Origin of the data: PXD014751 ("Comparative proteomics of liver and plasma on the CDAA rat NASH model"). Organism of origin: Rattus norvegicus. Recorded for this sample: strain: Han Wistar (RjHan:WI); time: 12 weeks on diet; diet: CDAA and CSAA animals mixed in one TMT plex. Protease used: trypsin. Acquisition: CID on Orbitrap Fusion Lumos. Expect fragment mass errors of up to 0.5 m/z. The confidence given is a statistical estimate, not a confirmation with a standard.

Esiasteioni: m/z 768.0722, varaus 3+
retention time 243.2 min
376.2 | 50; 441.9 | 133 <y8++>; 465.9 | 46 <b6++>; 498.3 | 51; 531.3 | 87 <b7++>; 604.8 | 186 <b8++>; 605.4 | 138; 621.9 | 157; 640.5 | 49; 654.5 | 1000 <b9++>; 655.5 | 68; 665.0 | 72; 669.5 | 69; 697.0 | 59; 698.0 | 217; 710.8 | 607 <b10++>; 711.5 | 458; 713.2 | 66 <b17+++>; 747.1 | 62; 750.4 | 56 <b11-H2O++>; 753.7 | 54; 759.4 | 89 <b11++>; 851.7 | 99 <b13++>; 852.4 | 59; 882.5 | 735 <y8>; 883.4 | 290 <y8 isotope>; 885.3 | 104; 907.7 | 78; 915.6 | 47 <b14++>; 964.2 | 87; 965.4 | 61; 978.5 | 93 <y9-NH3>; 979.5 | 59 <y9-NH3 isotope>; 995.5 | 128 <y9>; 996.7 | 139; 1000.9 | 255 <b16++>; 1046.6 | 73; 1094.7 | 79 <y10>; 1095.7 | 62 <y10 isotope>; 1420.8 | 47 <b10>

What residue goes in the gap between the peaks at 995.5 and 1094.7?
With a residue mass of 99.1, valine (V) matches the gap of 99.2.

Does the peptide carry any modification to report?
Yes, it carries a TMT 6/10/11-plex tag on the N-terminus.

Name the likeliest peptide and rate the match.
[TMT6plex]-HMLGDFMFVIPALQVAHF (0.99)